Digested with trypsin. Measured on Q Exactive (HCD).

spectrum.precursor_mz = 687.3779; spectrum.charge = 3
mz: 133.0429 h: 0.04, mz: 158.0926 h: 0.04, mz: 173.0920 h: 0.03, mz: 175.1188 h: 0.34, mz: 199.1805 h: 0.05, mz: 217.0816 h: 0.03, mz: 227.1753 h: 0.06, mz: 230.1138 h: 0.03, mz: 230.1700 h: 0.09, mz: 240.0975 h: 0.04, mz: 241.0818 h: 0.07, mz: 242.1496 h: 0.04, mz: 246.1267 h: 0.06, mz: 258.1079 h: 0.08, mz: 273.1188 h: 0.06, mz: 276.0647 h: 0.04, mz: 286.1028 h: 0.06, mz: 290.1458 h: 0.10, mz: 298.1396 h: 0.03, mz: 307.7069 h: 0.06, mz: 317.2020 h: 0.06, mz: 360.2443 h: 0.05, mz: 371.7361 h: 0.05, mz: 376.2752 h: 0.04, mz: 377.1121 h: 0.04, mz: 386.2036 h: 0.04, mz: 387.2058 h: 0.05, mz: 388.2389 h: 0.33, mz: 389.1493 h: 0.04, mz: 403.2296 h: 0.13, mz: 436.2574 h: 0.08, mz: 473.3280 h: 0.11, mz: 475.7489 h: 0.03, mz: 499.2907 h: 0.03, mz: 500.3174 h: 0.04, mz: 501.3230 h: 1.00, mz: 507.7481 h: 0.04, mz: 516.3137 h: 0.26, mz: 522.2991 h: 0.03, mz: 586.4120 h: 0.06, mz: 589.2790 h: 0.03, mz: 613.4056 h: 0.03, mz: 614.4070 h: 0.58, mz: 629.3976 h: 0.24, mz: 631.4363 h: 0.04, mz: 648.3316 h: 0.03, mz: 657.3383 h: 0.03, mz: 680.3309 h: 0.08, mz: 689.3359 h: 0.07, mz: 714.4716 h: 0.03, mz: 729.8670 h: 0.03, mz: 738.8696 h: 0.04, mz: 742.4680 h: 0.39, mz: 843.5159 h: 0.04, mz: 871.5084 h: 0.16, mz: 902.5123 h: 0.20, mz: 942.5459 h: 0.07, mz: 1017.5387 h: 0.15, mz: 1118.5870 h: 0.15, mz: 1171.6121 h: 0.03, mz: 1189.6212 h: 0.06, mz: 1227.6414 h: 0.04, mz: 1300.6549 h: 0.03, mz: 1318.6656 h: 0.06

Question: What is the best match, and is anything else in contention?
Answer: [+229.1629]-SALLQEATDC[+57.0215]LILLDR
How sure: confident, 99%

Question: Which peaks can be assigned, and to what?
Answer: 175.1188 -> y1; 290.1458 -> y2; 403.2296 -> y3; 516.3137 -> y4; 629.3976 -> y5; 902.5123 -> y7; 1017.5387 -> y8; 1118.5870 -> y9; 1189.6212 -> y10; 317.2020 -> b1; 388.2389 -> b2; 501.3230 -> b3; 614.4070 -> b4; 742.4680 -> b5; 871.5084 -> b6; 942.5459 -> b7; 158.0926 -> y1-NH3; 273.1188 -> y2-NH3; 386.2036 -> y3-NH3; 499.2907 -> y4-NH3; 1171.6121 -> y10-H2O; 360.2443 -> a2; 473.3280 -> a3; 586.4120 -> a4; 714.4716 -> a5; 843.5159 -> a6; 173.0920 -> int AT; 199.1805 -> int LL-CO; 217.0816 -> int TD; 227.1753 -> int LL; 230.1138 -> int QE-CO; 240.0975 -> int QE-H2O; 242.1496 -> int LQ; 258.1079 -> int QE; 276.0647 -> int DC[+57.0215]; 377.1121 -> int TDC[+57.0215]; 387.2058 -> int C[+57.0215]LI; 389.1493 -> int DC[+57.0215]L; 133.0429 -> immonium C(cam); 230.1700 -> intact tag

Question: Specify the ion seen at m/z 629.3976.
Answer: Assignment for m/z 629.3976: y5, i.e. the last 5 residues (ILLDR), charge 1+.

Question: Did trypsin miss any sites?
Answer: No missed sites.

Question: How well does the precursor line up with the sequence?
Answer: The theoretical m/z is 687.3802, which gives an error of -3.3 ppm.

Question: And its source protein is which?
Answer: TELO2-interacting protein 2 (TTI2, Q6NXR4), residues 452 to 467.